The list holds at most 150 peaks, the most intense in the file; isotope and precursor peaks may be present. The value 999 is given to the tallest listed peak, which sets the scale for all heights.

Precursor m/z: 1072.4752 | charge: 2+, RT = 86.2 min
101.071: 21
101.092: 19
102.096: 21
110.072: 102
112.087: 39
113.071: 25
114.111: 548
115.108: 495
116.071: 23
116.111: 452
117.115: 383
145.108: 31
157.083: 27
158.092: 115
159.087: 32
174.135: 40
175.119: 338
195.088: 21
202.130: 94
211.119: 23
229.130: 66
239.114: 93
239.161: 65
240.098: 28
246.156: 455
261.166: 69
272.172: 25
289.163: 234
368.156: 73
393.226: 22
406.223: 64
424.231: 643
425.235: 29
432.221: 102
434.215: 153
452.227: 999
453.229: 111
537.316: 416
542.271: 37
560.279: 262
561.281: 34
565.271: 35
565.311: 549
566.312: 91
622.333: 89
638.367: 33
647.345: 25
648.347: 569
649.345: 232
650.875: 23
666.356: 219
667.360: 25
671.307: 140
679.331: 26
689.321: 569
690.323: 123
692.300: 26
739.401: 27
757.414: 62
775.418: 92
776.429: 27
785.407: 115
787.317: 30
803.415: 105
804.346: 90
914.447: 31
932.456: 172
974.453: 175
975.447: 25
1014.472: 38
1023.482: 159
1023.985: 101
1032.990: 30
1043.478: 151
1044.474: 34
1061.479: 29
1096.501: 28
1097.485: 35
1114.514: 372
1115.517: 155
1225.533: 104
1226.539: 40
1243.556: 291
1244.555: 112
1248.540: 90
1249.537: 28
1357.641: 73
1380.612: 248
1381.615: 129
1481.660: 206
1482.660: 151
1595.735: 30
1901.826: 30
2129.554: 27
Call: (+144.10)-GSYLTHEAS(+79.97)GLDEQGEAR (99%)
Mods: an iTRAQ 4-plex tag on the N-terminus and phosphorylation on S9; Chemical formula: C83[13C]3H135N25[15N]O36P; Monoisotopic mass: 2142.9341 Da; Explained intensity: 91%; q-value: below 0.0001; Observed mass: 2142.936 Da; Order not fixed by the main ion series: A8-S9, G10-L11, G15-E16
Peak labels:
- y1, 175.119
- y2, 246.156
- y4, 432.221
- y5, 560.279
- y6, 689.321
- y7, 804.346
- y9, 974.453
- b1, 202.130
- b2, 289.163
- b3, 452.227
- b4, 565.311
- b5, 666.356
- b6, 803.415
- b7, 932.456
- y1-NH3, 158.092
- y2-NH3, 229.130
- y5-H2O, 542.271
- y6-H2O, 671.307
- y7-NH3, 787.317
- y10-H3PO4, 1043.478
- y11-H3PO4, 1114.514
- y12-H3PO4, 1243.556
- y13-H3PO4, 1380.612
- y14-H3PO4, 1481.660
- b3-H2O, 434.215
- b5-H2O, 648.347
- b6-H2O, 785.407
- b7-H2O, 914.447
- b10-H3PO4^2, 565.271
- b12-H3PO4, 1357.641
- b12-H3PO4^2, 679.331
- a1, 174.135
- a2, 261.166
- a3, 424.231
- a4, 537.316
- a5, 638.367
- a6, 775.418
- parent-H3PO4^2, 1023.482
- int TH-CO, 211.119
- int TH, 239.114
- int THE, 368.156
- imm. Q, 101.071
- imm. H, 110.072
- imm. R-NH3, 112.087
- whole tag, 145.108
- tag reporter, 114.111
- tag reporter, 115.108
- tag reporter, 116.111
- tag reporter, 117.115
- a3 13C, 425.235
- b3 13C, 453.229
- y5 13C, 561.281
- b4 13C, 566.312
- b5-H2O 13C, 649.345
- b5 13C, 667.360
- y6 13C, 690.323
- a6 13C, 776.429
- y9 13C, 975.447
- parent-H3PO4^2 13C, 1023.985
- y10-H3PO4 13C, 1044.474
- y11-H3PO4 13C, 1115.517
- y12-H3PO4 13C, 1244.555
- y13-H3PO4 13C, 1381.615
- y14-H3PO4 13C, 1482.660

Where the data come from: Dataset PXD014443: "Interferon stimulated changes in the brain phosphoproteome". Organism: Mus musculus. Digestion of the proteins employed trypsin. The mass spectrometer was Q Exactive.